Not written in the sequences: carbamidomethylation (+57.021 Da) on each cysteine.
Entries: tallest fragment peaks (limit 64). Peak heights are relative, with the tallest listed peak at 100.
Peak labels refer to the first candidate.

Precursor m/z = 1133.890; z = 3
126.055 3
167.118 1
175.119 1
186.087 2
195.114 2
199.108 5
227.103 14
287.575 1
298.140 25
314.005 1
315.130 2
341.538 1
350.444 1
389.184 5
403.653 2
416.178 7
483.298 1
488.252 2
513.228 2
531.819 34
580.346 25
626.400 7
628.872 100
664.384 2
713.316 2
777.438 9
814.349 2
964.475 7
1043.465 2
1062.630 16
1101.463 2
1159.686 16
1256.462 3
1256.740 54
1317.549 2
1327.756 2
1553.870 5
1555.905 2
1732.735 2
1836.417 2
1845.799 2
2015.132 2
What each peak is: 167.118 [int. PP-CO], 175.119 [y1], 186.087 [b2], 195.114 [int. PP], 199.108 [int. TP], 227.103 [int. PE], 298.140 [int. PEA], 315.130 [b3], 416.178 [b4], 483.298 [y9^2], 513.228 [b5], 531.819 [y10^2], 580.346 [y11^2], 626.400 [y6], 628.872 [y12^2], 664.384 [y13^2], 713.316 [b7], 777.438 [y15^2], 1043.465 [b10], 1062.630 [y10], 1159.686 [y11], 1256.740 [y12], 1553.870 [y15], 1845.799 [b17]
First choice: NAETPEATTQQETDTDLPEAPPPPLEPAVIAR selected as M+1 (good, 90%)
Modifications: none | Theoretical neutral mass: 3397.6525 Da | Taxon: Homo sapiens

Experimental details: Source species: Homo sapiens. Protein cleavage by trypsin. Fragmented by HCD.